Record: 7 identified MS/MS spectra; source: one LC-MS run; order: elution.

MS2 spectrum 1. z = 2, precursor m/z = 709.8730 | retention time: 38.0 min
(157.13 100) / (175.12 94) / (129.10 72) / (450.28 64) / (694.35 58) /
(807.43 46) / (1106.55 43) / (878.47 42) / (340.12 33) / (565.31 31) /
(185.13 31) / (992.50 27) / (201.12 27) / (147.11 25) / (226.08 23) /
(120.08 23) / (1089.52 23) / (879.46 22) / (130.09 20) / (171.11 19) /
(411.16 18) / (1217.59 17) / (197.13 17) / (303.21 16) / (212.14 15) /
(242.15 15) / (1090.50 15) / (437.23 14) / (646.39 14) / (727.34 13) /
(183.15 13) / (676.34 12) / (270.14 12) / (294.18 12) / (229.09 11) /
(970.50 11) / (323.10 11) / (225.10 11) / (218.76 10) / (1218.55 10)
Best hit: ALQNNAIEDFKR, probability 99%
Molecular formula: C61H99N19O20
Theoretical neutral mass: 1417.7314 Da
Mass error: +0.0 ppm
Bond coverage: 9 of 11
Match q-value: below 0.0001
Organism: Proteus mirabilis
Stretches of unproven order: A1-L2
Peak labels: {"y1": 175.12, "y2": 303.21, "y3": 450.28, "y4": 565.31, "y5": 694.35, "y6": 807.43, "y7": 878.47, "y9": 1106.55, "b2": 185.13, "y5-H2O": 676.34, "y10-NH3": 1217.59, "a2": 157.13, "NN internal": 229.09, "LQ internal": 242.15, "imm. F": 120.08}

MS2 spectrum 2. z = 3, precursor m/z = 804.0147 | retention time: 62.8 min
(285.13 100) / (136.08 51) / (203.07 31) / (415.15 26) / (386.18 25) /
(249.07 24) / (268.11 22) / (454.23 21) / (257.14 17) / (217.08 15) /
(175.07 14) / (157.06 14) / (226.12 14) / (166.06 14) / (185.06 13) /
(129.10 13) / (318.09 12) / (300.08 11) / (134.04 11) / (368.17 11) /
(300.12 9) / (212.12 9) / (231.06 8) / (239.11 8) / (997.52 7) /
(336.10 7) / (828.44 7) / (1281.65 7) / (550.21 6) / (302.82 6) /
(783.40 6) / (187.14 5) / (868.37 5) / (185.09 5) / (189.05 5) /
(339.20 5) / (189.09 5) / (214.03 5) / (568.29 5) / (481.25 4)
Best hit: FHTLSGGKPQLDPSDDYTDSDD, probability 90%
Molecular formula: C102H148N26O42
Theoretical neutral mass: 2409.0244 Da
Mass error: -0.9 ppm
Bond coverage: 7 of 21
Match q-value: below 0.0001
Organism: Proteus mirabilis
Stretches of unproven order: F1-H2, L4-K8, P9-D12, P13-D19
Peak labels: {"y1": 134.04, "y2": 249.07, "y3": 336.10, "b2": 285.13, "b3": 386.18, "b8": 828.44, "b12": 1281.65, "y2-H2O": 231.06, "y3-H2O": 318.09, "b3-H2O": 368.17, "b4-H2O": 481.25, "b5-H2O": 568.29, "a2": 257.14, "SD-CO internal": 175.07, "SD-H2O internal": 185.06, "PS internal": 185.09, "TD-CO internal": 189.09, "SD internal": 203.07, "TD internal": 217.08, "PQ internal": 226.12, "HT internal": 239.11, "DPS internal": 300.12, "PQL internal": 339.20, "DPSD internal": 415.15, "PQLD internal": 454.23, "imm. Y": 136.08}

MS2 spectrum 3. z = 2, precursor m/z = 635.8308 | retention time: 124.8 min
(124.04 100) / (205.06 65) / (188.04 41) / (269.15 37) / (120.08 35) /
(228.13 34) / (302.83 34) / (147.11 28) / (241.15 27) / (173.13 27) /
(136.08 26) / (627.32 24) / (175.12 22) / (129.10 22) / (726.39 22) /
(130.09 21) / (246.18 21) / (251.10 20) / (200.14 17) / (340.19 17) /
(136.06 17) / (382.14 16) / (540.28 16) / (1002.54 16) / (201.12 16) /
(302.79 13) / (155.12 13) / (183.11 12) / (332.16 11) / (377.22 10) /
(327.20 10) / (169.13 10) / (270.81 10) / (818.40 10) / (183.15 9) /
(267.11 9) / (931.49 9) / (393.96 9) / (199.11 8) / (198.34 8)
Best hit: GM[Oxidation]INLVSYMVK, probability 99%
Molecular formula: C56H95N13O16S2
Theoretical neutral mass: 1269.6461 Da
Mass error: +0.7 ppm
Bond coverage: 7 of 10
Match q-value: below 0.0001
Organism: Proteus mirabilis
Stretches of unproven order: G1-M2, I3-L5
Peak labels: {"y1": 147.11, "y2": 246.18, "y3": 377.22, "y4": 540.28, "y5": 627.32, "y6": 726.39, "b2": 205.06, "y1-H2O": 129.10, "y1-NH3": 130.09, "NLV internal": 327.20, "SYM internal": 382.14, "imm. Y": 136.08}

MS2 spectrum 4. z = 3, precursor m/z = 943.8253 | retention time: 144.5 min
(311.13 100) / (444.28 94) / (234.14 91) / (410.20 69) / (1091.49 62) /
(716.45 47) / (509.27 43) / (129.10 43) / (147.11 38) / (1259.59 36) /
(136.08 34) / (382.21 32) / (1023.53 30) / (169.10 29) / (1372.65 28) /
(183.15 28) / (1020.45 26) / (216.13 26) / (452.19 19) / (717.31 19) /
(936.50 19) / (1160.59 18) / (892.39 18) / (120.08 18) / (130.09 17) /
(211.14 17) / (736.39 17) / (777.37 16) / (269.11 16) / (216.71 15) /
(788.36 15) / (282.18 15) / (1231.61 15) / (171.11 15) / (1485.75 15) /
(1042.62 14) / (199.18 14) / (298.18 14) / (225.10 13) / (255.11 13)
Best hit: [Gln->pyro-Glu]-QAQVVMHDQAPALIIAHSTVYEPISK, probability 99%
Molecular formula: C127H201N33O38S
Theoretical neutral mass: 2828.4531 Da
Mass error: +0.3 ppm
Bond coverage: 17 of 25
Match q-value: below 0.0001
Organism: Proteus mirabilis
Stretches of unproven order: Q1-Q3, M6-H7, P11-A12, I15-A16, T19-V20, Y21-E22, P23-I24
Peak labels: {"y1": 147.11, "y2": 234.14, "y4": 444.28, "y6": 736.39, "y8": 936.50, "y9": 1023.53, "y10": 1160.59, "b3": 311.13, "b4": 410.20, "b5": 509.27, "b7": 777.37, "b8": 892.39, "b9": 1020.45, "b10": 1091.49, "b12": 1259.59, "b13": 1372.65, "b14": 1485.75, "y1-H2O": 129.10, "y1-NH3": 130.09, "y2-H2O": 216.13, "a4": 382.21, "AP internal": 169.10, "PI-CO internal": 183.15, "PI internal": 211.14, "HS internal": 225.10, "MH internal": 269.11, "PAL internal": 282.18, "PIS internal": 298.18, "HDQA internal": 452.19, "imm. Y": 136.08}

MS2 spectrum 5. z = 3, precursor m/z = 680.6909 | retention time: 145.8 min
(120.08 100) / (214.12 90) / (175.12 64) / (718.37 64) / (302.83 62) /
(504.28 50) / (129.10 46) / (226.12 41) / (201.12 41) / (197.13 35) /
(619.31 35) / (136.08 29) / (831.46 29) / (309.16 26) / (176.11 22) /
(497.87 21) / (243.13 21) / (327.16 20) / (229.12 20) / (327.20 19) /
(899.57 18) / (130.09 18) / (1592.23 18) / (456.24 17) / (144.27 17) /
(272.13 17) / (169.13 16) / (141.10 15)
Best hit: VNIELDPQTQAIVDTVER, probability 90%
Molecular formula: C87H146N24O32
Theoretical neutral mass: 2039.0535 Da
Mass error: -1.3 ppm
Bond coverage: 8 of 17
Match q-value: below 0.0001
Organism: Proteus mirabilis
Stretches of unproven order: V1-N2, L5-A11, T15-E17
Peak labels: {"y1": 175.12, "y4": 504.28, "y5": 619.31, "y6": 718.37, "y7": 831.46, "b2": 214.12, "b3": 327.20, "b4": 456.24}

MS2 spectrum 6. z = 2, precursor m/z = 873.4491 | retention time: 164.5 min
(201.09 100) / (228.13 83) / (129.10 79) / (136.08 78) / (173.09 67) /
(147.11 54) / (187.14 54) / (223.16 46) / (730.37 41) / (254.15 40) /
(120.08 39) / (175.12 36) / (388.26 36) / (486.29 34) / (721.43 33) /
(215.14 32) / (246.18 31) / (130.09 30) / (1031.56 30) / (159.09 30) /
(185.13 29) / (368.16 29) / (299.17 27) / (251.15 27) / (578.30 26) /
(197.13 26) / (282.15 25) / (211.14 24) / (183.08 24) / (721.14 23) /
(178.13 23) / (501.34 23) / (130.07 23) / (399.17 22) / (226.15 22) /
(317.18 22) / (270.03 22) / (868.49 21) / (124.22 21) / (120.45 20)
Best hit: EAVQWTYFGYLAAVK, probability 99%
Molecular formula: C85H120N18O22
Theoretical neutral mass: 1744.8825 Da
Mass error: +0.7 ppm
Bond coverage: 8 of 14
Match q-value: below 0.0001
Organism: Proteus mirabilis
Stretches of unproven order: E1-A2, V3-T6, G9-Y10
Peak labels: {"y1": 147.11, "y2": 246.18, "y4": 388.26, "y5": 501.34, "y7": 721.43, "y8": 868.49, "y9": 1031.56, "b2": 201.09, "y1-H2O": 129.10, "y1-NH3": 130.09, "b2-H2O": 183.08, "b3-H2O": 282.15, "a2": 173.09, "LA internal": 185.13, "VQ internal": 228.13, "YFG internal": 368.16, "imm. F": 120.08, "imm. Y": 136.08, "imm. W": 159.09}

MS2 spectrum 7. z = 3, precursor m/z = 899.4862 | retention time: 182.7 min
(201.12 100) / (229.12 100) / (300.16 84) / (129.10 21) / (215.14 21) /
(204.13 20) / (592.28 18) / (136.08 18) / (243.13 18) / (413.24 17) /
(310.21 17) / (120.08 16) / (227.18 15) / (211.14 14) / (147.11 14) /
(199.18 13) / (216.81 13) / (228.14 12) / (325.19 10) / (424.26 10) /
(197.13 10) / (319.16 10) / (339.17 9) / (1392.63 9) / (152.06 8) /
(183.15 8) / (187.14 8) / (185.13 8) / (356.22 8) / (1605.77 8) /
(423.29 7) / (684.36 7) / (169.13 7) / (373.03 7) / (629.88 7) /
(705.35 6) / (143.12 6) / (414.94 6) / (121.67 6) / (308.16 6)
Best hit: DLALIEINPLVITKDDDLIC[Carbamidomethyl]LDGK, probability 90%
Molecular formula: C119H202N28O40S
Theoretical neutral mass: 2695.4354 Da
Mass error: +0.5 ppm
Bond coverage: 7 of 23
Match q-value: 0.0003
Organism: Proteus mirabilis
Stretches of unproven order: D1-L2, I5-I19, C20-L21
Peak labels: {"y1": 147.11, "y2": 204.13, "y3": 319.16, "y5": 592.28, "b2": 229.12, "b3": 300.16, "b4": 413.24, "y1-H2O": 129.10, "a2": 201.12, "PL-CO internal": 183.15, "LA internal": 185.13, "IT-CO internal": 187.14, "IT-H2O internal": 197.13, "LI-CO internal": 199.18, "PL internal": 211.14, "IT internal": 215.14, "LI internal": 227.18, "IN internal": 228.14, "IE internal": 243.13, "PLV internal": 310.21, "INP internal": 325.19, "LIE internal": 356.22, "NPLV internal": 424.26}

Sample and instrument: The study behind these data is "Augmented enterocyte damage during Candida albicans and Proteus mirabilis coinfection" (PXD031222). The study's record names Candida albicans and Proteus mirabilis HI4320. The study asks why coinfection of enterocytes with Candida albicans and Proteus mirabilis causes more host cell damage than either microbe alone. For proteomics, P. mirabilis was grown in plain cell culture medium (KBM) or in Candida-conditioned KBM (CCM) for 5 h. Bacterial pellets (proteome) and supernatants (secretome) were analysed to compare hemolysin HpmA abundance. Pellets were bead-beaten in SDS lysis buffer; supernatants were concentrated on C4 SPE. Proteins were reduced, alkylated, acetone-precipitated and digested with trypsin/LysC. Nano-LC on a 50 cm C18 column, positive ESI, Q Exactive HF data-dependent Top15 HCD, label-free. Proteins were proteolysed with trypsin. The data come from Q Exactive HF.